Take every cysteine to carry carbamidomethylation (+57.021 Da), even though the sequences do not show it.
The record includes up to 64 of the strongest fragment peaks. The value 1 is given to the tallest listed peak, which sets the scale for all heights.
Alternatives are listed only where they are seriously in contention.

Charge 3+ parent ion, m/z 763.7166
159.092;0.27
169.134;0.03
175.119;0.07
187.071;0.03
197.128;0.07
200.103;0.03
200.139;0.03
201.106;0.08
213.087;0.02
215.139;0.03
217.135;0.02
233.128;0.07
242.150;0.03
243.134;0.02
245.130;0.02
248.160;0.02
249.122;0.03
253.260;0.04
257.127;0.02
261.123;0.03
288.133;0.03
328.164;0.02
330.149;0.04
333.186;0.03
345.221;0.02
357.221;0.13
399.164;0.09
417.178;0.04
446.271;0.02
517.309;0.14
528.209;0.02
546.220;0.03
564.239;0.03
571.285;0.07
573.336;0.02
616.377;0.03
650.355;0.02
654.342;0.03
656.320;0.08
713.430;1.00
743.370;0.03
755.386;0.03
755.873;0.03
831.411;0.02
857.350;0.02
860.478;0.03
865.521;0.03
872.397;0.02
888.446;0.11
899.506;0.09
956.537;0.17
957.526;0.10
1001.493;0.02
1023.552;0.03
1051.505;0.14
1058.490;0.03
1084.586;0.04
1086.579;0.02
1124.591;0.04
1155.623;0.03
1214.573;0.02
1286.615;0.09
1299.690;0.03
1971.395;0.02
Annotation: 175.119 = y1 +R; 333.186 = y3 +TG; 446.271 = y4 +L; 517.309 = y5 +A; 616.377 = y6 +V; 713.430 = y7 +P; 357.221 = y7++; 899.506 = y8 +W; 956.537 = y9 +G; 1084.586 = y10 +Q; 1155.623 = y11 +A; 187.071 = b2 +EG; 564.239 = b5 +FTE; 417.178 = b4-H2O; 546.220 = b5-H2O; 169.134 = internal-PV-CO; 197.128 = internal-PV; 200.103 = internal-QA; 215.139 = internal-LT; 217.135 = internal-MI-CO; 242.150 = internal-IQ; 245.130 = internal-MI; 249.122 = internal-FT; 257.127 = internal-AQG; 330.149 = internal-PTM; 159.092 = imm(W)
Top hit: EGFTEPTMIQAQGWPVALTGR, probability 99%
Precursor mass error: +0.9 ppm; Explained intensity: 61%; Protein match: RNA helicase (NEMVEDRAFT_v1g114611, A7SDX5); Location: 76-96; Species: Nematostella vectensis; Precursor neutral mass: 2288.128 Da

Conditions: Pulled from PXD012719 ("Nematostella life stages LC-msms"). Source species: Nematostella vectensis. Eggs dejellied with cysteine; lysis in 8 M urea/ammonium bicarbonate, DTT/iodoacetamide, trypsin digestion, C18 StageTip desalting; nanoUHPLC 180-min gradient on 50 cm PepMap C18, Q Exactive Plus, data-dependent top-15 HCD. Enzyme used for proteolysis: trypsin. Fragments with a clear isotope pattern were recalculated as singly charged ions.